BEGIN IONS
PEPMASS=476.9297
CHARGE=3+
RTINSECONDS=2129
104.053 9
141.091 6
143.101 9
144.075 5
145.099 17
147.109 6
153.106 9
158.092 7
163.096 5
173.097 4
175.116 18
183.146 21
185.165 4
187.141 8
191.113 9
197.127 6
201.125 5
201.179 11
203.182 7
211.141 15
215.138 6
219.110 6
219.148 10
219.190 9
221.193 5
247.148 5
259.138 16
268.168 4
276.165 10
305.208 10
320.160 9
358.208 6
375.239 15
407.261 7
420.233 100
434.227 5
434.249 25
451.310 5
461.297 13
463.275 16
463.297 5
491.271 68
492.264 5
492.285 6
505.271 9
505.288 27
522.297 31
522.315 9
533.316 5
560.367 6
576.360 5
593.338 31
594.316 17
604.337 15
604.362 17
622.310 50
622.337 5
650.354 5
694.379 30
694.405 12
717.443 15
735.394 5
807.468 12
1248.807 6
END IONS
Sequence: [iTRAQ8plex]-DAMLTAFVTR
Certainty: near certain
Modified residues: an iTRAQ 8-plex tag on the N-terminus | Matched intensity: 57% | Protein match: Amino acid transporter (TEU_10045, A0A097QVZ0) | Location: 269-278 | Neutral mass: 1427.767 Da
Marked peaks: 104.053 (imm. M), 158.092 (y1-NH3), 175.116 (y1), 187.141 (int(LT-CO)), 197.127 (int(LT-H2O)), 215.138 (int(LT)), 219.110 (int(AF)), 259.138 (y2-NH3), 276.165 (y2), 305.208 (whole tag), 358.208 (y3-NH3), 375.239 (y3), 420.233 (b1), 463.275 (a2), 491.271 (b2), 505.271 (y9++), 522.297 (y4), 593.338 (y5), 594.316 (a3), 622.310 (b3), 694.379 (y6), 735.394 (b4), 807.468 (y7)

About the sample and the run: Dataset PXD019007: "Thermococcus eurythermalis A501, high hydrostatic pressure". The biological material was derived from Thermococcus eurythermalis. Cells lysed in urea/thiourea/CHAPS, reduced, alkylated, acetone precipitated, trypsin digested, 8-plex iTRAQ labelled, pooled, SCX fractionated into 20 fractions; nano-LC C18 35 min gradient, TripleTOF 5600 IDA. Experimental condition: strain: A501; material: cells; medium: Thermococcales rich medium; genome: CP008887-CP008888. The digesting enzyme was trypsin. MS/MS acquired on TripleTOF 5600.